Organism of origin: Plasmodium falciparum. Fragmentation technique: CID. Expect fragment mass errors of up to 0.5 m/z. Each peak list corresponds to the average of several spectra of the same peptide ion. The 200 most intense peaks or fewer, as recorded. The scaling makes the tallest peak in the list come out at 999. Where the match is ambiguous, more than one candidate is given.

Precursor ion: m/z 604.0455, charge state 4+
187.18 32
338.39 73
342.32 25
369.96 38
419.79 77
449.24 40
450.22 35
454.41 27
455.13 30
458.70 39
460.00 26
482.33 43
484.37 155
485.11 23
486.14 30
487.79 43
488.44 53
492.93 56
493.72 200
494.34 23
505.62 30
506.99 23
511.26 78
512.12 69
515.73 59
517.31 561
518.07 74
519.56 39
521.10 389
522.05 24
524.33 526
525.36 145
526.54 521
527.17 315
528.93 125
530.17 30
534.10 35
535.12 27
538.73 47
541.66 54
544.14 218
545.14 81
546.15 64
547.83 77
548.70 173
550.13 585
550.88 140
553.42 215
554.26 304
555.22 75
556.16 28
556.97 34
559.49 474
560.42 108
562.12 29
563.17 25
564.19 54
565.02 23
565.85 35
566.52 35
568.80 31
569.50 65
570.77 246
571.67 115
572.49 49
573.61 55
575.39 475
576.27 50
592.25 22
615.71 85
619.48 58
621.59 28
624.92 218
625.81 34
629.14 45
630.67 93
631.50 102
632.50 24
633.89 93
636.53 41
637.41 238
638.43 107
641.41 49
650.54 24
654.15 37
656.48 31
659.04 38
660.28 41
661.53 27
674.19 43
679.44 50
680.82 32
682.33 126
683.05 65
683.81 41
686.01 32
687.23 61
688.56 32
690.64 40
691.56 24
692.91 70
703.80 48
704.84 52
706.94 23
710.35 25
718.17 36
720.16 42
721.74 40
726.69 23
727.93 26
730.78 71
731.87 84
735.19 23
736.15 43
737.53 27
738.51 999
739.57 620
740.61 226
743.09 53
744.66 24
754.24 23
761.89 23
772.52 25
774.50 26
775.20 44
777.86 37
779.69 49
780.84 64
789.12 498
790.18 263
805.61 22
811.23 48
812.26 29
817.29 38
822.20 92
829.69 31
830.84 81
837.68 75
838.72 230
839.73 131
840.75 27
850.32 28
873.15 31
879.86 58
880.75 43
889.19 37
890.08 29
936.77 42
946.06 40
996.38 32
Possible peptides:
#1 FGHVTNHNFT(ph)KNVVTLWYR (prob. 65%)
#2 FGHVT(ph)NHNFTKNVVTLWYR (prob. 35%)
Labelled peaks, taking the likeliest candidate: y3+ (524.33), y3+ isotope (525.36), b13+++ (526.54), b14+++ (559.49), y14+++ or b16-H2O+++ (624.92), y10-H3PO4++ (631.50), y4+ (637.41), y4+ isotope (638.43), b11++ (682.33), y5+ (738.51), b13++ (789.12), y13-H3PO4++ (830.84), b14++ (838.72)